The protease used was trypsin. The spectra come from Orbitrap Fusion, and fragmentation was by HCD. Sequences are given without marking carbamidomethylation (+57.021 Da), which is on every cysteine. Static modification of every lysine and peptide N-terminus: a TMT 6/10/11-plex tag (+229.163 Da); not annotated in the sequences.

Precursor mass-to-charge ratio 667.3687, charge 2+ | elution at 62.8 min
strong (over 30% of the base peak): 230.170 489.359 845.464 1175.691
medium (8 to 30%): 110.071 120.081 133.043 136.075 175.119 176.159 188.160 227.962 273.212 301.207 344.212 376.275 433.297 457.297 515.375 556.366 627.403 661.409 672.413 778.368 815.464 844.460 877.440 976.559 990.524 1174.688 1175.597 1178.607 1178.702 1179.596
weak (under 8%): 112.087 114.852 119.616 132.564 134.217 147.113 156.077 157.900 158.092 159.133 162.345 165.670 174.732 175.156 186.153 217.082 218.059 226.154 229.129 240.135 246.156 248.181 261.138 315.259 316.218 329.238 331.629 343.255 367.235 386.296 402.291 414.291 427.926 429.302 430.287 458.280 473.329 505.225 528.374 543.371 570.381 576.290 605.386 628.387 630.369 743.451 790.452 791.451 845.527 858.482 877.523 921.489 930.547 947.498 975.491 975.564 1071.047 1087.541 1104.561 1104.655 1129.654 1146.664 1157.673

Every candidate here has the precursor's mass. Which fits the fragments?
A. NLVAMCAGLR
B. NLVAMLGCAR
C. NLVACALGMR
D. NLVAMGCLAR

Choose D, NLVAMGCLAR.

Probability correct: 99%
Fragment matches: 112.087 imm(R-NH3); 133.043 imm(C(cam)); 158.092 y1-NH3; 175.119 y1; 229.129 y2-NH3; 230.170 intact tag; 246.156 y2; 316.218 a1; 344.212 b1; 429.302 a2; 457.297 b2; 528.374 a3; 556.366 b3; 576.290 y5; 627.403 b4; 778.368 y7; 815.464 b6; 877.440 y8; 947.498 a7; 975.491 b7; 990.524 y9